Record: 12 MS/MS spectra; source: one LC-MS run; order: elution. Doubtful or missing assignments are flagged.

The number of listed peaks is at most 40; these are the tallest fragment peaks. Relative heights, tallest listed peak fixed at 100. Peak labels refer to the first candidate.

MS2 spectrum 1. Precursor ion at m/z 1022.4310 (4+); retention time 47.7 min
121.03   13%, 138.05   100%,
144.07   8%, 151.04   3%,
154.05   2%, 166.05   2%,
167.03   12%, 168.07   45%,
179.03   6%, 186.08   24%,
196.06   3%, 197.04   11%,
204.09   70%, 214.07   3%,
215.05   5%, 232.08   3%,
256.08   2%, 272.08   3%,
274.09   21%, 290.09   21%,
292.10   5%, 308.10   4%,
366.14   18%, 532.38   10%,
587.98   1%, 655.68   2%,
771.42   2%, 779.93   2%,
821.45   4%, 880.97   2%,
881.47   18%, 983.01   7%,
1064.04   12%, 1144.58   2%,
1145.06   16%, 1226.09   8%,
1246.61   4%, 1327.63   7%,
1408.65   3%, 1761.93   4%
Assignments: nothing assigned
Hits: unassigned

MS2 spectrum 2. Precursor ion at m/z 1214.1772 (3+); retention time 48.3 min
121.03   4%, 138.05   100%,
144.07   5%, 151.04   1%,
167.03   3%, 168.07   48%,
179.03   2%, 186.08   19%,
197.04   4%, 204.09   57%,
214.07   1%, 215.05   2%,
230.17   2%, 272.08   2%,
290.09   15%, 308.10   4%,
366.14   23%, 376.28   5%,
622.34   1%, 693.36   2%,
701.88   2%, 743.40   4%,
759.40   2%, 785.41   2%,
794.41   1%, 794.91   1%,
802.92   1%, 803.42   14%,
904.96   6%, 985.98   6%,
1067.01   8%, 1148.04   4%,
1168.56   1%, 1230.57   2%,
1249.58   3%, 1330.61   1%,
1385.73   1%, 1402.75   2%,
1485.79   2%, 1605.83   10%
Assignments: 376.28 = y_1 +K[+229.1629]; 622.34 = y_3 +MD; 759.40 = y_4 +H; 138.05 = oxonium HexNAc fragment; 144.07 = oxonium HexNAc fragment; 168.07 = oxonium HexNAc-2H2O; 186.08 = oxonium HexNAc-H2O; 204.09 = oxonium HexNAc; 290.09 = oxonium NeuGc-H2O; 308.10 = oxonium NeuGc; 366.14 = oxonium HexHexNAc; 701.88 = Y0++; 803.42 = Y1++; 904.96 = Y2++; 985.98 = Y3++; 1067.01 = Y4++; 1148.04 = Y5++; 1402.75 = Y0; 1605.83 = Y1; 230.17 = intact tag
Hits:
1. [+229.1629]-N[+2236.7623]ATQHMDK[+229.1629] selected as M+1, 90%
Molecular formula: C137[13C]8H237N21[15N]2O81S; Intensity explained: 89%

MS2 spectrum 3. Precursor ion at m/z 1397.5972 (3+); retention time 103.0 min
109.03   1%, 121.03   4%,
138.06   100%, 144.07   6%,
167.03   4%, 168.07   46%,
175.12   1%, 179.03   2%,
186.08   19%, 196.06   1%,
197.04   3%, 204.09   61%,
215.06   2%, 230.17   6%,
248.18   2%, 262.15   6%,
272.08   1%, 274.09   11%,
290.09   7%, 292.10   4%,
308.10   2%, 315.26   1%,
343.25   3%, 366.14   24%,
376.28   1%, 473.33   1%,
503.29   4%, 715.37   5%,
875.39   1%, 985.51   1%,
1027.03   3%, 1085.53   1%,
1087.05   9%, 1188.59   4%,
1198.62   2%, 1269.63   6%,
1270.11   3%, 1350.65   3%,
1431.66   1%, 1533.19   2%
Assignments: 175.12 = y_1 +R; 262.15 = y_2 +S; 343.25 = b_1 +[+229.1629]-L; 503.29 = b_2 +C[+57.0215]; 715.37 = b_4 +PD; 1085.53 = b_7 +C[+57.0215]PL; 1198.62 = b_8 +L; 315.26 = a_1; 138.06 = oxonium HexNAc fragment; 144.07 = oxonium HexNAc fragment; 168.07 = oxonium HexNAc-2H2O; 186.08 = oxonium HexNAc-H2O; 204.09 = oxonium HexNAc; 274.09 = oxonium NeuAc-H2O; 290.09 = oxonium NeuGc-H2O; 292.10 = oxonium NeuAc; 308.10 = oxonium NeuGc; 366.14 = oxonium HexHexNAc; 985.51 = Y0++; 1087.05 = Y1++; 1188.59 = Y2++; 1350.65 = Y4++; 1431.66 = Y5++; 230.17 = intact tag
Hits:
1. [+229.1629]-LC[+57.0215]PDC[+57.0215]PLLAPLN[+2220.7674]DSR, 90%
Molecular formula: C165[13C]4H277N28[15N]O88S2; Error: +1.4 ppm; Intensity explained: 90%

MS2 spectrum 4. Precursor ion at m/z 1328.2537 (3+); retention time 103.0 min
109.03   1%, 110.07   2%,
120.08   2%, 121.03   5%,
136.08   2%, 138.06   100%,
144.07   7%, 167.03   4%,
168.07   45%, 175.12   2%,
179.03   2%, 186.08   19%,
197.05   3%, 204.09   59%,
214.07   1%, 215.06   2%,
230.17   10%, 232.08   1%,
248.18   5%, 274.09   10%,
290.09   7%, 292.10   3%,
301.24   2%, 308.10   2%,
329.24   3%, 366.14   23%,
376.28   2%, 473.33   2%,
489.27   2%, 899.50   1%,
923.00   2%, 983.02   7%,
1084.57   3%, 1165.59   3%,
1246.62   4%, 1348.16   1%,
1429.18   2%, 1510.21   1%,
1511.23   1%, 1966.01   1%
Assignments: 175.12 = y_1 +R; 329.24 = b_1 +[+229.1629]-V; 489.27 = b_2 +C[+57.0215]; 301.24 = a_1; 138.06 = oxonium HexNAc fragment; 144.07 = oxonium HexNAc fragment; 168.07 = oxonium HexNAc-2H2O; 186.08 = oxonium HexNAc-H2O; 204.09 = oxonium HexNAc; 274.09 = oxonium NeuAc-H2O; 290.09 = oxonium NeuGc-H2O; 292.10 = oxonium NeuAc; 308.10 = oxonium NeuGc; 366.14 = oxonium HexHexNAc; 983.02 = Y1++; 1084.57 = Y2++; 1165.59 = Y3++; 1246.62 = Y4++; 120.08 = imm. F; 230.17 = intact tag
Hits:
1. [+229.1629]-VC[+57.0215]PFAGILEN[+2220.7674]GTVR, 90%
Molecular formula: C159[13C]4H265N26[15N]O84S; Error: +6.8 ppm; Intensity explained: 88%

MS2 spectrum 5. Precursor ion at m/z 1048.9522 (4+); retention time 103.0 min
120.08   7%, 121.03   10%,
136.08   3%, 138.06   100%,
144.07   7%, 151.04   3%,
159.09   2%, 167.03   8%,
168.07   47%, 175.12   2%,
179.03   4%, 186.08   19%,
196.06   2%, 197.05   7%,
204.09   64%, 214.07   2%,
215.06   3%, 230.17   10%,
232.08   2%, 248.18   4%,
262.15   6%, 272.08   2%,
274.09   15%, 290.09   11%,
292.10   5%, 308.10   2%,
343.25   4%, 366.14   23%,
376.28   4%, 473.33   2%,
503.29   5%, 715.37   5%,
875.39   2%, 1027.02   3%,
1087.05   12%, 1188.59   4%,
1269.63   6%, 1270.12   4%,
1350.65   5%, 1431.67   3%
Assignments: 175.12 = y_1 +R; 262.15 = y_2 +S; 343.25 = b_1 +[+229.1629]-L; 503.29 = b_2 +C[+57.0215]; 715.37 = b_4 +PD; 875.39 = b_5 +C[+57.0215]; 138.06 = oxonium HexNAc fragment; 144.07 = oxonium HexNAc fragment; 168.07 = oxonium HexNAc-2H2O; 186.08 = oxonium HexNAc-H2O; 204.09 = oxonium HexNAc; 274.09 = oxonium NeuAc-H2O; 290.09 = oxonium NeuGc-H2O; 292.10 = oxonium NeuAc; 308.10 = oxonium NeuGc; 366.14 = oxonium HexHexNAc; 1087.05 = Y1++; 1188.59 = Y2++; 1350.65 = Y4++; 1431.67 = Y5++; 230.17 = intact tag
Hits:
1. [+229.1629]-LC[+57.0215]PDC[+57.0215]PLLAPLN[+2220.7674]DSR selected as M+2, 90%
Molecular formula: C165[13C]4H277N28[15N]O88S2; Intensity explained: 82%

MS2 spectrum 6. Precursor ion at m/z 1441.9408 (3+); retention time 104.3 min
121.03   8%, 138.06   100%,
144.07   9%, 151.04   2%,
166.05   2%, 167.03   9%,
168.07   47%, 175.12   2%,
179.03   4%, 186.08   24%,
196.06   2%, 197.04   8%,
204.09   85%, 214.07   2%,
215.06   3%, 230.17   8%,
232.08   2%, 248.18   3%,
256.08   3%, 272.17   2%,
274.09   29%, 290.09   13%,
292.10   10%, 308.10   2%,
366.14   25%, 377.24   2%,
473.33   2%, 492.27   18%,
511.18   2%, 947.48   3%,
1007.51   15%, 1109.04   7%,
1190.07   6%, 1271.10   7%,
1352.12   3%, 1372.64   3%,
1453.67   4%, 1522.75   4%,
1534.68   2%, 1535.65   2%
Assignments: 175.12 = y_1 +R; 272.17 = y_2 +P; 377.24 = b_1 +[+229.1629]-F; 492.27 = b_2 +D; 1522.75 = b_12-NH3; 138.06 = oxonium HexNAc fragment; 144.07 = oxonium HexNAc fragment; 168.07 = oxonium HexNAc-2H2O; 186.08 = oxonium HexNAc-H2O; 204.09 = oxonium HexNAc; 274.09 = oxonium NeuAc-H2O; 290.09 = oxonium NeuGc-H2O; 292.10 = oxonium NeuAc; 308.10 = oxonium NeuGc; 366.14 = oxonium HexHexNAc; 1007.51 = Y1++; 1109.04 = Y2++; 1190.07 = Y3++; 1271.10 = Y4++; 1352.12 = Y5++; 230.17 = intact tag
Hits:
1. [+229.1629]-FDPVTGEVN[+2511.8628]STYPR selected as M+1, 90%
Molecular formula: C173[13C]4H277N26[15N]O96; Intensity explained: 87%

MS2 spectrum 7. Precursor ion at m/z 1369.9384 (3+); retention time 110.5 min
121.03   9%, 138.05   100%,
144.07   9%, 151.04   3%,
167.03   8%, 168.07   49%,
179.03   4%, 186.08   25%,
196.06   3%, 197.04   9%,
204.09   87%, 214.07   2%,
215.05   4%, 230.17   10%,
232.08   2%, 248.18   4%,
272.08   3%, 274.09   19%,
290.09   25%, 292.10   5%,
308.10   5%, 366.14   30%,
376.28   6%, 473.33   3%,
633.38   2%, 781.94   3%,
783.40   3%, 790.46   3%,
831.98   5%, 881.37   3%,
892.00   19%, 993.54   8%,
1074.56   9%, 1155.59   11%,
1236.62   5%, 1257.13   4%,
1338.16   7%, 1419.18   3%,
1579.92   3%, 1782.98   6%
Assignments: 376.28 = y_1 +K[+229.1629]; 633.38 = y_3 +QE; 138.05 = oxonium HexNAc fragment; 144.07 = oxonium HexNAc fragment; 168.07 = oxonium HexNAc-2H2O; 186.08 = oxonium HexNAc-H2O; 204.09 = oxonium HexNAc; 274.09 = oxonium NeuAc-H2O; 290.09 = oxonium NeuGc-H2O; 292.10 = oxonium NeuAc; 308.10 = oxonium NeuGc; 366.14 = oxonium HexHexNAc; 790.46 = Y0++; 892.00 = Y1++; 993.54 = Y2++; 1074.56 = Y3++; 1155.59 = Y4++; 1236.62 = Y5++; 1579.92 = Y0; 1782.98 = Y1; 230.17 = intact tag
Hits:
1. [+229.1629]-FNLTEIQEK[+229.1629] carrying about 2528 Da of N-glycan of unsettled composition, 90%

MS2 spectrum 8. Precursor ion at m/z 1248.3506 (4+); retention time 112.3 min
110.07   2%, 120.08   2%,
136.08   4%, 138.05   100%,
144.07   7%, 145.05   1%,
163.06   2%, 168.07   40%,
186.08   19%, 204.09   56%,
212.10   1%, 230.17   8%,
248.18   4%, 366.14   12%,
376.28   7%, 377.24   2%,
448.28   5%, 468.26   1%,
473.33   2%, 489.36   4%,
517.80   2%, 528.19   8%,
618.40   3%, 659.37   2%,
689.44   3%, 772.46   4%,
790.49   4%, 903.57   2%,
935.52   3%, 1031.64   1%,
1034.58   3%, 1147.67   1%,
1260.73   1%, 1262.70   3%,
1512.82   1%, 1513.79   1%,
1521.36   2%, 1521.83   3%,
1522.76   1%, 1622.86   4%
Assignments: nothing assigned
Hits: not identified

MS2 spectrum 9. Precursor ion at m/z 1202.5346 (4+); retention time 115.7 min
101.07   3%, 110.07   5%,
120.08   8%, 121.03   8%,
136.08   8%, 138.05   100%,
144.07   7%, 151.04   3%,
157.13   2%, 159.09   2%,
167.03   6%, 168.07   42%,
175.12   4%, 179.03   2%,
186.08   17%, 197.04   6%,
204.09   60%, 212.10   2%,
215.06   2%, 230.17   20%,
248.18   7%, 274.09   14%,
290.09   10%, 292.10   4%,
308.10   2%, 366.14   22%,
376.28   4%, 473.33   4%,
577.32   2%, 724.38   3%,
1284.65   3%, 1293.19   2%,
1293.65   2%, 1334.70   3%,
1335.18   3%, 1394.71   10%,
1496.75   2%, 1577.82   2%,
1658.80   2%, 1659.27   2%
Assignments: 175.12 = y_1 +R; 1577.82 = y_14; 577.32 = b_3 +[+229.1629]-FAE; 724.38 = b_4 +F; 138.05 = oxonium HexNAc fragment; 144.07 = oxonium HexNAc fragment; 168.07 = oxonium HexNAc-2H2O; 186.08 = oxonium HexNAc-H2O; 204.09 = oxonium HexNAc; 274.09 = oxonium NeuAc-H2O; 290.09 = oxonium NeuGc-H2O; 292.10 = oxonium NeuAc; 308.10 = oxonium NeuGc; 366.14 = oxonium HexHexNAc; 1293.19 = Y0++; 1394.71 = Y1++; 110.07 = imm. H; 120.08 = imm. F; 136.08 = imm. Y; 230.17 = intact tag
Hits:
1. [+229.1629]-FAEFVN[+2220.7674]ASAAYELGTVHNLFR selected as M+1, 90%
Molecular formula: C201[13C]4H314N35[15N]O95; Intensity explained: 83%

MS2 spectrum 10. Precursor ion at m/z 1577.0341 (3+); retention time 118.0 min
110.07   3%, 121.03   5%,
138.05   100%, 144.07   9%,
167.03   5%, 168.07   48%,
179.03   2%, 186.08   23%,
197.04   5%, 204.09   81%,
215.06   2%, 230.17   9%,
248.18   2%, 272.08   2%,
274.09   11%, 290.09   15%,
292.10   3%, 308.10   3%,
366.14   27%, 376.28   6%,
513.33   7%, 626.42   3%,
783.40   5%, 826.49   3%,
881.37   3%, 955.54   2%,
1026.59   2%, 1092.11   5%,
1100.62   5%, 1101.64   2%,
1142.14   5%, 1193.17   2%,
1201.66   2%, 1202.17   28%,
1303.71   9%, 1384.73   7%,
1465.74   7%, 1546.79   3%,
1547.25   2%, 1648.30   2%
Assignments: 376.28 = y_1 +K[+229.1629]; 513.33 = y_2 +H; 626.42 = y_3 +I; 826.49 = y_5 +AE; 955.54 = y_6 +E; 1026.59 = y_7 +A; 138.05 = oxonium HexNAc fragment; 144.07 = oxonium HexNAc fragment; 168.07 = oxonium HexNAc-2H2O; 186.08 = oxonium HexNAc-H2O; 204.09 = oxonium HexNAc; 274.09 = oxonium NeuAc-H2O; 290.09 = oxonium NeuGc-H2O; 292.10 = oxonium NeuAc; 308.10 = oxonium NeuGc; 366.14 = oxonium HexHexNAc; 1100.62 = Y0++; 1202.17 = Y1++; 1303.71 = Y2++; 1384.73 = Y3++; 1465.74 = Y4++; 1546.79 = Y5++; 110.07 = imm. H; 230.17 = intact tag
Hits:
1. [+229.1629]-GLGFN[+2527.8577]LTELAEAEIHK[+229.1629] selected as M+1, 90%
Molecular formula: C189[13C]8H317N29[15N]2O100; Intensity explained: 89%

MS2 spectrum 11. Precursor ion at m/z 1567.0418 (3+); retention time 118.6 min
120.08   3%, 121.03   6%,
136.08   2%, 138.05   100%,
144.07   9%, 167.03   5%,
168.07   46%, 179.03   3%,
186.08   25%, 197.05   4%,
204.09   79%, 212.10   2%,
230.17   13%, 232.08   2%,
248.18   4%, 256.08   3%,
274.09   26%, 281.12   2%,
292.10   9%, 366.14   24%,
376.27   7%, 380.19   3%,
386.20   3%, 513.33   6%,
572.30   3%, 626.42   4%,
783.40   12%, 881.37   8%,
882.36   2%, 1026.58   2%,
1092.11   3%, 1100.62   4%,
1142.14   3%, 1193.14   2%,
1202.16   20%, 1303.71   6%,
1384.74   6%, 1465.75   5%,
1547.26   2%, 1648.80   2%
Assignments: 376.27 = y_1 +K[+229.1629]; 513.33 = y_2 +H; 626.42 = y_3 +I; 1026.58 = y_7; 138.05 = oxonium HexNAc fragment; 144.07 = oxonium HexNAc fragment; 168.07 = oxonium HexNAc-2H2O; 186.08 = oxonium HexNAc-H2O; 204.09 = oxonium HexNAc; 366.14 = oxonium HexHexNAc; 1100.62 = Y0++; 1202.16 = Y1++; 1303.71 = Y2++; 1384.74 = Y3++; 1465.75 = Y4++; 380.19 = internal EIH; 120.08 = imm. F; 230.17 = intact tag
Hits:
1. [+229.1629]-GLGFNLTELAEAEIHK[+229.1629] carrying about 2499 Da of N-glycan of unsettled composition, 90%

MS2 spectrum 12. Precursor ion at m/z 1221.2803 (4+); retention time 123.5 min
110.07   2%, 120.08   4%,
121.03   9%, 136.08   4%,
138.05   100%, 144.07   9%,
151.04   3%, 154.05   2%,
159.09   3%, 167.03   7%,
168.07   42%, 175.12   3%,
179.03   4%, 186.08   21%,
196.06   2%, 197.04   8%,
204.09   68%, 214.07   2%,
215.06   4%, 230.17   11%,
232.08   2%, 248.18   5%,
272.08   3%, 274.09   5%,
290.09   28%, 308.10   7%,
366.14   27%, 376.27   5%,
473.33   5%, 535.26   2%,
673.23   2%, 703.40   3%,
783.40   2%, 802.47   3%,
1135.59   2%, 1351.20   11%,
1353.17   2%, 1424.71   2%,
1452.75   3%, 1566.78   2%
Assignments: nothing assigned
Hits: no confident match

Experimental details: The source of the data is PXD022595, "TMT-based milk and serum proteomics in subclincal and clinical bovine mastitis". Species: Bos taurus. Naturally occurring bovine mastitis was studied by quantifying milk and serum proteome changes in healthy cows, cows with subclinical mastitis and cows with clinical mastitis. Samples from individual cows were TMT sixplex labelled together with a pooled internal standard and analysed by shotgun LC-MS/MS; these runs are the serum sets. Conditions of this sample: material: serum. The proteins were cleaved with trypsin. Data were collected on Q Exactive.